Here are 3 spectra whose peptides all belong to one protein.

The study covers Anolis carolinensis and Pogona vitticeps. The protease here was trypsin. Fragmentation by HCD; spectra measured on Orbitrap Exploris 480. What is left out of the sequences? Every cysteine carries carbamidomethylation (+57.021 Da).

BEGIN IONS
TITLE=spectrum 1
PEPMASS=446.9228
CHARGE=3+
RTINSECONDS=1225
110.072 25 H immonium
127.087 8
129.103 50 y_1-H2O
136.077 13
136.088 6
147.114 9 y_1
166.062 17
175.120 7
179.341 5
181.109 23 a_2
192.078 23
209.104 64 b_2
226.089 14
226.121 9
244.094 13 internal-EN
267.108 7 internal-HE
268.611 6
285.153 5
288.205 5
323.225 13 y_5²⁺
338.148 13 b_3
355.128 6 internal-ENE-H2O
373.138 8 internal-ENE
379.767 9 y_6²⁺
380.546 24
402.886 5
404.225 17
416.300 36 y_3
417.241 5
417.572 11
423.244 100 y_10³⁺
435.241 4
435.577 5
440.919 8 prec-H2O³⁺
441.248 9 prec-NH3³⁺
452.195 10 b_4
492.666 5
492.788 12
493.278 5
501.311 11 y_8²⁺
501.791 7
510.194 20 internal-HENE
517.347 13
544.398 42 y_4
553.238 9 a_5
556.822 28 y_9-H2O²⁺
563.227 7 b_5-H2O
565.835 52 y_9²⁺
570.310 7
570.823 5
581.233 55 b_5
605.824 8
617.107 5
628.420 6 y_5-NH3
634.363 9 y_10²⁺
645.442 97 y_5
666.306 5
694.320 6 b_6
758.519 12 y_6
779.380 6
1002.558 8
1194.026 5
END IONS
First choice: AHENEITKLRK, 99%

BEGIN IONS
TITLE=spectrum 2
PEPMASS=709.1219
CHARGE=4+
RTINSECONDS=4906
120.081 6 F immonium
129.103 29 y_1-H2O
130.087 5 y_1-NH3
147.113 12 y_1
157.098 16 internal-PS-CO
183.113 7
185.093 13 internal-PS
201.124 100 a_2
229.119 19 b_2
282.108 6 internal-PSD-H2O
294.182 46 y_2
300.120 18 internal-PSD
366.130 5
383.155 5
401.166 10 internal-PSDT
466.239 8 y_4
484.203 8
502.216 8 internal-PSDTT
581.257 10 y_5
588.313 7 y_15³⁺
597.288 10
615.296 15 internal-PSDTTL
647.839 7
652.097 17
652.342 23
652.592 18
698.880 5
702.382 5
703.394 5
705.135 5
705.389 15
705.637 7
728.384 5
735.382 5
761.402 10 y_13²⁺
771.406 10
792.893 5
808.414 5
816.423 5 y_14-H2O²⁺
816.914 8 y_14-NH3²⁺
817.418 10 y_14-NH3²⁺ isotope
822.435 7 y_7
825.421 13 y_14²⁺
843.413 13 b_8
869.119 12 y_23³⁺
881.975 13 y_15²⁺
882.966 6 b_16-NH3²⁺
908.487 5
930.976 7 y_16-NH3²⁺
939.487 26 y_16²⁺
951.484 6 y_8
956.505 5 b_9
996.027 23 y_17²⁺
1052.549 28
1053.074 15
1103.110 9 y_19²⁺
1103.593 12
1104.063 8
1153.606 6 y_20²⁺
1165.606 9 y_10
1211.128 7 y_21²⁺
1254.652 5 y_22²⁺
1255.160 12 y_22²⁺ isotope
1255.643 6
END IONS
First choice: DLPSDTTLLDLQNNKITEIKDGDFK, 99%

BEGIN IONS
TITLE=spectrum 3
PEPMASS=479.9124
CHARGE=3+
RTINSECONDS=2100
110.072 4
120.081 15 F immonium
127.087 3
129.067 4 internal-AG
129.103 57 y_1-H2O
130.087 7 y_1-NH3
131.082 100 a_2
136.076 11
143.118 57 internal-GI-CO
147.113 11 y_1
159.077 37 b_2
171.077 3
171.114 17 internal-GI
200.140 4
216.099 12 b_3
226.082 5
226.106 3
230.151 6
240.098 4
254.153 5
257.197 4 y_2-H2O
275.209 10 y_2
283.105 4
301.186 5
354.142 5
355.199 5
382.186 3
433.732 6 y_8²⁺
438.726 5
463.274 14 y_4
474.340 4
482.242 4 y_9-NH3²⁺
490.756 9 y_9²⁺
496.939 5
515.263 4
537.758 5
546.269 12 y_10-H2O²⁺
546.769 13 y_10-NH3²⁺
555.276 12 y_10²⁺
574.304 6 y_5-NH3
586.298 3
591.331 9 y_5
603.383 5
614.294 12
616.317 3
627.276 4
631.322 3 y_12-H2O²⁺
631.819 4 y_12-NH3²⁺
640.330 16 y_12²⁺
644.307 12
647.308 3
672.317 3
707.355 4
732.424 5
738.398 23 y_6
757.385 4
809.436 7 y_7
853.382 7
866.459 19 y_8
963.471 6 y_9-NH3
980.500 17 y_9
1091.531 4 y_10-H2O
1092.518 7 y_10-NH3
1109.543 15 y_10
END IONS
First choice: SAGIENGAFQGMKK, 99%

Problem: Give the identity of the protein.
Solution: Decorin (DCN, A0A6J0S9P1, Pogona vitticeps).

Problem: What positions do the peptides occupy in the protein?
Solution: DLPSDTTLLDLQNNKITEIKDGDFK (76-100), AHENEITKLRK (155-165), SAGIENGAFQGMKK (186-199).

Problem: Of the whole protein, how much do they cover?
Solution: 50 of 357 amino acid residues (14%).